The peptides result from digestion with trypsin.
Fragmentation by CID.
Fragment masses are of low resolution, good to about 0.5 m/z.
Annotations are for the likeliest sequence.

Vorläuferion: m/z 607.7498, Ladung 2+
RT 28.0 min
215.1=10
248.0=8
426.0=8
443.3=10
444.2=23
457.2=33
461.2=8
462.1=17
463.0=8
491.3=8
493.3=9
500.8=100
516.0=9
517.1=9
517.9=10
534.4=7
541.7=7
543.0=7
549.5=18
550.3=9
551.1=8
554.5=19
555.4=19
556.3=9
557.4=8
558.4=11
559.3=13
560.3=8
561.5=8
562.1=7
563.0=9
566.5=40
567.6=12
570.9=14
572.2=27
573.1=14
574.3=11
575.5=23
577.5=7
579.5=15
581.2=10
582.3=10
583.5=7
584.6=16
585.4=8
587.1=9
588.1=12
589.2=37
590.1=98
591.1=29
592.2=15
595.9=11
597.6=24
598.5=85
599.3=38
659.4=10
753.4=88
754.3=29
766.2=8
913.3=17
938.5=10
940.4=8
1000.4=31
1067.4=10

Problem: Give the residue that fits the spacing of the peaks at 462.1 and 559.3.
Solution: The observed gap, 97.2, agrees with the residue mass of proline (P), 97.1.

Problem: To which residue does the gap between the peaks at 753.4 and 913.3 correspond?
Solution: That is a gap of 159.9, so it matches cysteine (C) with carbamidomethylation (residue mass 160.0).

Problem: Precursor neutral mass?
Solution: 1213.485 Da, obtained as 2 × (m/z − 1.00728).

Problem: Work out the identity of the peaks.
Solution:
215.1,b2
444.2,b4-H2O
457.2,y7²⁺
462.1,b4
493.3,y4
500.8,y8²⁺
559.3,b5
598.5,parent-H2O²⁺
753.4,y6
754.3,y6+i
913.3,y7
1000.4,y8

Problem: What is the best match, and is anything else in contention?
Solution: {"DVSC(cam)PYC(cam)ASR": "99%"}

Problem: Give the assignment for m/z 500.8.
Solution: The peak at m/z 500.8 is assigned to y8²⁺, which represents the last 8 residues (SCPYCASR), charge 2+.

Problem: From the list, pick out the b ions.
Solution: b2, b4 and b5.

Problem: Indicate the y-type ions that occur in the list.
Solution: y4, y6, y7 and y8.